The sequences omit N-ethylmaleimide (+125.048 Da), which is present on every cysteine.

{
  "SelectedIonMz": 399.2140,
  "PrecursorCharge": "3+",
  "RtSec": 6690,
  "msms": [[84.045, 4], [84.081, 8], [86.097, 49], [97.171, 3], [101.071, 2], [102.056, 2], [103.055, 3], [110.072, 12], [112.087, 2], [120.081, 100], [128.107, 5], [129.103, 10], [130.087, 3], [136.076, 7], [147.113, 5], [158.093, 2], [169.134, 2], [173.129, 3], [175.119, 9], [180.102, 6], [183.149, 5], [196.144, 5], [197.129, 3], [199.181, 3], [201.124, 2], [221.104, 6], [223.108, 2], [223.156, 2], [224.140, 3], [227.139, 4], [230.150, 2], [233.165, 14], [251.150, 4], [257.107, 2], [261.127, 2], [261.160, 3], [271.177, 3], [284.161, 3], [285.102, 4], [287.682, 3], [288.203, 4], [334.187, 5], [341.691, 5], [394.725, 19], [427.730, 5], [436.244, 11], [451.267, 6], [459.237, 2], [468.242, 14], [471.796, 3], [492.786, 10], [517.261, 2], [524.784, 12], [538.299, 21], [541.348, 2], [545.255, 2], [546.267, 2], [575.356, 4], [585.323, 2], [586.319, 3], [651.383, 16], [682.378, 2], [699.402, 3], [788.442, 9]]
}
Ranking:
1. FLM[Oxidation]HLSYLR, probability 0.99
Modifications: oxidation on M3
Precursor error: -1.5 ppm
Backbone bonds with an ion: 8 of 8
Precursor neutral mass: 1194.620 Da
Residues whose order the peaks leave open: none
Assigned peaks: 120.081 is imm F, 86.097 is imm L/I, 538.299 is y4, 394.725 is y6++, 651.383 is y5, 468.242 is y7++, 233.165 is a2, 524.784 is y8++, 110.072 is imm H, 436.244 is y7-CH4SO++, 492.786 is y8-CH4SO++, 788.442 is y6, 175.119 is y1, 136.076 is imm Y, 451.267 is y3, 288.203 is y2, 251.150 is HL internal, 285.102 is M[Oxidation]H internal, 261.160 is b2, 173.129 is LS-CO internal, 271.177 is y2-NH3, 158.093 is y1-NH3, 517.261 is a4, 261.127 is LM[Oxidation] internal, 223.156 is HL-CO internal, 459.237 is y7-H2O++, 545.255 is b4, 201.124 is LS internal, 112.087 is imm R-NH3, 257.107 is M[Oxidation]H-CO internal

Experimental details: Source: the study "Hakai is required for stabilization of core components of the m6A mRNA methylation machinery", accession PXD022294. Sample: Drosophila melanogaster. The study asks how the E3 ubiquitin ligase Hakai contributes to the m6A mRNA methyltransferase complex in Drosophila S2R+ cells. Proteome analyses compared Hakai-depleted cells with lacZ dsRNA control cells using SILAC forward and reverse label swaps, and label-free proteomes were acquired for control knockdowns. Recorded for this sample: strain: S2R+; material: cells; genotype: control knockdown (lacZ dsRNA). The proteins were cleaved with trypsin. How were the spectra acquired? On Q Exactive Plus, using HCD.